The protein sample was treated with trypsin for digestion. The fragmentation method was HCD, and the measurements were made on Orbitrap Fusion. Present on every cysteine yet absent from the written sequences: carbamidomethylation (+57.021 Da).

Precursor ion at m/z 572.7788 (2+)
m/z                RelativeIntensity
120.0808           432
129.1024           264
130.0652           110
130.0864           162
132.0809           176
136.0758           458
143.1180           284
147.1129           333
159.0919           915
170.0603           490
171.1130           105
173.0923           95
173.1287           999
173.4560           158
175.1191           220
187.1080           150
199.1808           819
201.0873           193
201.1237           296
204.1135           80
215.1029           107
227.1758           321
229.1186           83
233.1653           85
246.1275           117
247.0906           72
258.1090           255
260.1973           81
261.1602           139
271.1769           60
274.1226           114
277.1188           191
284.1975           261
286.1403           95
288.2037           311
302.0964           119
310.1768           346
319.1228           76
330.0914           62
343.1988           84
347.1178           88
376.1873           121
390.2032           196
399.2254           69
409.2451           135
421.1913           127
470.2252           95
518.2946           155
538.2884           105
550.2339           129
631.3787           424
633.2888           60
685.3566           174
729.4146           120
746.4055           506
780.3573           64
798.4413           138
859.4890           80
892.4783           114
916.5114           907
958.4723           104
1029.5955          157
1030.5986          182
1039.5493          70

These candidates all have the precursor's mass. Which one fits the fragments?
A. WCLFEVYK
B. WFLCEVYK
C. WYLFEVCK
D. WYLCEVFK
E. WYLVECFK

Answer: A
The b and y ion matches total 8 for A, 5 for B, 2 for C, 2 for D and 2 for E.

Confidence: 99%
What each peak is:
147.1129: y1
310.1768: y2
409.2451: y3
538.2884: y4
685.3566: y5
798.4413: y6
958.4723: y7
347.1178: b2
129.1024: y1-H2O
130.0864: y1-NH3
319.1228: a2
376.1873: int. FEV
390.2032: int. LFE
421.1913: int. CLF
550.2339: int. CLFE
120.0808: F immonium
136.0758: Y immonium
159.0919: W immonium
Further peaks fit a co-eluting peptide: ILGIDITELR (2+, m/z 571.84): y1 175.1191, b2 227.1758, b3 284.1975, y2 288.2037, y4 518.2946, y5 631.3787, y6 746.4055, y7 859.4890, y8 916.5114, y9 1029.5955